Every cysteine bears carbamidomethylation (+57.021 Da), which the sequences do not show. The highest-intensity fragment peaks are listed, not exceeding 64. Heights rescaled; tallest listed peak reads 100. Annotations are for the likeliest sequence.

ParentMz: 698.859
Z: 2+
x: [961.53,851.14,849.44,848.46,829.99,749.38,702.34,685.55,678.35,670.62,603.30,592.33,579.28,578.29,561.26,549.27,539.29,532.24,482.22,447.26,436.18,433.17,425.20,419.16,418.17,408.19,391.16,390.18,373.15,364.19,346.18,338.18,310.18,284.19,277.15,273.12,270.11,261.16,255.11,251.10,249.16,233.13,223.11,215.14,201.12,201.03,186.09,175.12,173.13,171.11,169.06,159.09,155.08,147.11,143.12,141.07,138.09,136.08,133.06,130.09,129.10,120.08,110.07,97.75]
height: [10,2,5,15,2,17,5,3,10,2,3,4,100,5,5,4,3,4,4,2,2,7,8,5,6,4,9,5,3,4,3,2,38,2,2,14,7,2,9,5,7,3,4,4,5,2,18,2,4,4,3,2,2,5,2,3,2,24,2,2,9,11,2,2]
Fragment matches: no ion series assigned
ID: no reliable match

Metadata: The sample under study is from Flavobacterium johnsoniae. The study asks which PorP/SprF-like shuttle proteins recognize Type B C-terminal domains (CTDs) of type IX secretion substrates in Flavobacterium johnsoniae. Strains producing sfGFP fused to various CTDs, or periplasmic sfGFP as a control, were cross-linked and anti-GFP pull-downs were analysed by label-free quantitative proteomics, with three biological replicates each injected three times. Digestion: trypsin. Instrument = Q Exactive Plus. Fragment peaks have been charge-reduced to 1+ wherever their charge could be determined.